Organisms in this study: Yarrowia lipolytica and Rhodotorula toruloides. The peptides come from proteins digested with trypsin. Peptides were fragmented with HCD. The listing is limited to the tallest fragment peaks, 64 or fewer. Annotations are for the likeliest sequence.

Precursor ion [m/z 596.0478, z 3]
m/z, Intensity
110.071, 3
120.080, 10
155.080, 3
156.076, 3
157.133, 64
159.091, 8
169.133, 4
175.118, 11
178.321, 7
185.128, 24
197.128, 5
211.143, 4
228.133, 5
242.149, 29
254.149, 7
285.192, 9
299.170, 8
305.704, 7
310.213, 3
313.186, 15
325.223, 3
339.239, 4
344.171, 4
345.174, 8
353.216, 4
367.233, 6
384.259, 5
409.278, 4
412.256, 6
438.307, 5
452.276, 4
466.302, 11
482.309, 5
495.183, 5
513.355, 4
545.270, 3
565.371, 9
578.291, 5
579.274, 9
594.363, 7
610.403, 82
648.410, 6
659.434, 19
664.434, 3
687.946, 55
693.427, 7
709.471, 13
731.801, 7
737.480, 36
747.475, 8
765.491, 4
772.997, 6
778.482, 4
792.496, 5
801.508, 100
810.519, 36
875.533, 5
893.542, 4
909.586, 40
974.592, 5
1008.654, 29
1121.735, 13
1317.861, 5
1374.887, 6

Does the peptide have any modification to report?
The answer is no.

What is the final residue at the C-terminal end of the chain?
Lysine, i.e. K.

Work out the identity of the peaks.
int GP at 155.080; a2+ at 157.133; int PV-CO at 169.133; b2+ at 185.128; int PV at 197.128; int PI at 211.143; int GAV at 228.133; b3+ at 242.149; int VGP at 254.149; a4+ at 285.192; y5++ at 305.704; int PVL at 310.213; b4+ at 313.186; int VGPV at 353.216; int GPVL at 367.233; a5+ at 384.259; int PVLV at 409.278; b5+ at 412.256; y4+ at 513.355; y5+ at 610.403; y12++ at 659.434; y13++ at 687.946; y6+ at 709.471; y14++ at 737.480; y15++ at 772.997; b9+ at 778.482; y16++ at 801.508; y7+ at 810.519; y8+ at 909.586; y9+ at 1008.654; y10+ at 1121.735; y12+ at 1317.861; y13+ at 1374.887

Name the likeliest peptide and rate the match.
ALGAVGPVLVVTVPPIRK
Posterior probability: 99%
Other contenders: n/a

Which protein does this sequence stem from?
NADH-ubiquinone oxidoreductase 9.5 kDa subunit (AAT19DRAFT_16582, A0A2T0A3R6, Rhodotorula toruloides), residues 106 to 123.